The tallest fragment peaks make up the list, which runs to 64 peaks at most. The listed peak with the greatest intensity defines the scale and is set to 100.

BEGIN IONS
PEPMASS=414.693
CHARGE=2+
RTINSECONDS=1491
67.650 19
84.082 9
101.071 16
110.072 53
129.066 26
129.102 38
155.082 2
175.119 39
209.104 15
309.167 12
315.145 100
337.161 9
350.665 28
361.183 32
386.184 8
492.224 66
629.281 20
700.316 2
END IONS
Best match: GAAHMADR (confidence 99%)
Mods: none | Elemental formula: C32H53N13O11S | Intensity explained: 86% | Backbone bonds with an ion: 6 of 7 | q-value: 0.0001 | Protein: tRNA sulfurtransferase (thiI, Q88CY4) | Residues: 273-280 | Protein's organism: Pseudomonas putida | Neutral mass: 827.371 Da
Annotated peaks: {"y(1)": 175.119, "y(3)": 361.183, "y(4)": 492.224, "y(5)": 629.281, "y(5)²⁺": 315.145, "y(6)": 700.316, "y(6)²⁺": 350.665, "y(7)²⁺": 386.184, "b(2)": 129.066, "b(4)": 337.161, "a(2)": 101.071, "a(4)": 309.167, "int(AH)": 209.104, "H immonium": 110.072}

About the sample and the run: Organism: Pseudomonas putida KT2440. Sample conditions: strain: PaW85 (KT2440 isogenic); material: whole cells; genotype: rluA deletion; medium: M9 glucose + casamino acids; time: mid-log phase. Proteolysis was carried out with trypsin. Run on LTQ Orbitrap XL.